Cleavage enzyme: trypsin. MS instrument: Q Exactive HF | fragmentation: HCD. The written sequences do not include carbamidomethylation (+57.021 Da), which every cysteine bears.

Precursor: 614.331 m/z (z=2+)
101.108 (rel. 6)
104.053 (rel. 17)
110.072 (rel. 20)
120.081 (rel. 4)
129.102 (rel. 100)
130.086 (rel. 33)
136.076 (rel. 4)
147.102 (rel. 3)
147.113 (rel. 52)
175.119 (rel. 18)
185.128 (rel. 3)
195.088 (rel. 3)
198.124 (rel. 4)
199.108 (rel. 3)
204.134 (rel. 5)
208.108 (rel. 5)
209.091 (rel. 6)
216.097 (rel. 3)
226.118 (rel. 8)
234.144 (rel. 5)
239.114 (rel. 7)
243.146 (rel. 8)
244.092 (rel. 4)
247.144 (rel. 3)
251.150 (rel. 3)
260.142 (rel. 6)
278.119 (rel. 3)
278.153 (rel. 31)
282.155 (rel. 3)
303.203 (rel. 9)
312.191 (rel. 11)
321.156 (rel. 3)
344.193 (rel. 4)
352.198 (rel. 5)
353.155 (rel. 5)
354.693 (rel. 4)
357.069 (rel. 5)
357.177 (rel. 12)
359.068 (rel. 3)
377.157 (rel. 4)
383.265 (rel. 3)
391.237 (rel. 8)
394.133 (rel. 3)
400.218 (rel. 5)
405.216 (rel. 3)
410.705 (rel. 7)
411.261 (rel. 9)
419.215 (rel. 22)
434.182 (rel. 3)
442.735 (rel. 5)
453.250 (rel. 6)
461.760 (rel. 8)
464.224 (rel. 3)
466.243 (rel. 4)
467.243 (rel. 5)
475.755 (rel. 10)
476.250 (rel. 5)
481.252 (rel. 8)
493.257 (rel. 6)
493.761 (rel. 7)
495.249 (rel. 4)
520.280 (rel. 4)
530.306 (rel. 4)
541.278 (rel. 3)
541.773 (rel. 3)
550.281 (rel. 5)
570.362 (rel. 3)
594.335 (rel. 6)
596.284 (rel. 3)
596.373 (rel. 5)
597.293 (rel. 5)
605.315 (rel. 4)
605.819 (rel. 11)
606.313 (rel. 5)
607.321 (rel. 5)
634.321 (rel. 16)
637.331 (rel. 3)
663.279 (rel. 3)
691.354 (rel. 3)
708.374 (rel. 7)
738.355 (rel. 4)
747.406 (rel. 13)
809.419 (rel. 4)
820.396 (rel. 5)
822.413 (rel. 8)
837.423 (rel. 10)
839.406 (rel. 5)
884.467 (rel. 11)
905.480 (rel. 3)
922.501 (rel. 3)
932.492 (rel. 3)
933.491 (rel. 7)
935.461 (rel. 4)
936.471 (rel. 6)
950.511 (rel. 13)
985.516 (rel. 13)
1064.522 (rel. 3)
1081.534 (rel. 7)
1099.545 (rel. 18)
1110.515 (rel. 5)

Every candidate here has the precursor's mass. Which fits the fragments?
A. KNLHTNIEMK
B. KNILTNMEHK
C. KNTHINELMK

Answer: C

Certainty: 99%
Ions assigned:
y_1: 147.113
y_2: 278.153
y_3: 391.237
y_4: 520.280
y_5: 634.321
y_6: 747.406
y_7: 884.467
y_7^2: 442.735
y_8: 985.516
y_8^2: 493.257
y_9: 1099.545
y_9^2: 550.281
b_2: 243.146
b_3: 344.193
b_4: 481.252
b_5: 594.335
b_6: 708.374
b_6^2: 354.693
b_7: 837.423
b_7^2: 419.215
b_8: 950.511
b_8^2: 475.755
b_9: 1081.534
b_9^2: 541.278
y_1-18: 129.102
y_1-17: 130.086
y_2-18: 260.142
y_9-17^2: 541.773
b_2-17: 226.118
b_4-17: 464.224
b_6-17: 691.354
b_7-17: 820.396
b_7-17^2: 410.705
b_8-18: 932.492
b_8-17: 933.491
b_8-17^2: 467.243
b_9-17: 1064.522
a_1: 101.108
p-17^2: 605.819
int. NT: 216.097
int. TH: 239.114
int. NE: 244.092
int. HI: 251.150
int. THI: 352.198
int. NTH: 353.155
int. INE: 357.177
int. NTHI: 466.243
imm M: 104.053
imm H: 110.072
y_8^2 iso1: 493.761